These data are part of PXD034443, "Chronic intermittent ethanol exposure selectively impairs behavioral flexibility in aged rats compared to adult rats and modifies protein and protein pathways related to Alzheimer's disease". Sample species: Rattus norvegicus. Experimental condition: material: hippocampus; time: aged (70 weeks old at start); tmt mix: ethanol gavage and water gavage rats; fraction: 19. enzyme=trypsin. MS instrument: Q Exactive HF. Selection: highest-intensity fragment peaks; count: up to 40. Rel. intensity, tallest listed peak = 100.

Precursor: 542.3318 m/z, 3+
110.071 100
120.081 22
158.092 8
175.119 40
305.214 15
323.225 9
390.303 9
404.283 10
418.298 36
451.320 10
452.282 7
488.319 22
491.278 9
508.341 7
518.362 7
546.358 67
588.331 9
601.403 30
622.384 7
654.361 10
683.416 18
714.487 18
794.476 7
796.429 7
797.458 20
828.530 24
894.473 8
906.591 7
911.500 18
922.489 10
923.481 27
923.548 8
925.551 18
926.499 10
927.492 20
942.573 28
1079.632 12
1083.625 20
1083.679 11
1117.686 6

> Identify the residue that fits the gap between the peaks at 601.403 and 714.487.
They sit 113.084 apart, and that matches leucine or isoleucine (L/I) (residue mass 113.084).

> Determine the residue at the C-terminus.
R, arginine.

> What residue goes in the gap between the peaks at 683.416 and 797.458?
Peak-to-peak difference 114.042; matches asparagine (N), residue mass 114.043.

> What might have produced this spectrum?
[TMTpro]-LQHNNLLSILR [99%]

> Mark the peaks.
* 110.07 = imm. H
* 158.09 = y1-NH3
* 175.12 = y1
* 305.21 = intact tag
* 390.30 = a1
* 418.30 = b1
* 488.32 = y4
* 518.36 = a2
* 546.36 = b2
* 601.40 = y5
* 683.42 = b3
* 714.49 = y6
* 797.46 = b4
* 828.53 = y7
* 894.47 = b5-NH3
* 911.50 = b5
* 925.55 = y8-NH3
* 942.57 = y8
* 1079.63 = y9

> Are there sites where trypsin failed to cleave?
Zero.

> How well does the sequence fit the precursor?
Calc. m/z 542.3321, error -0.6 ppm.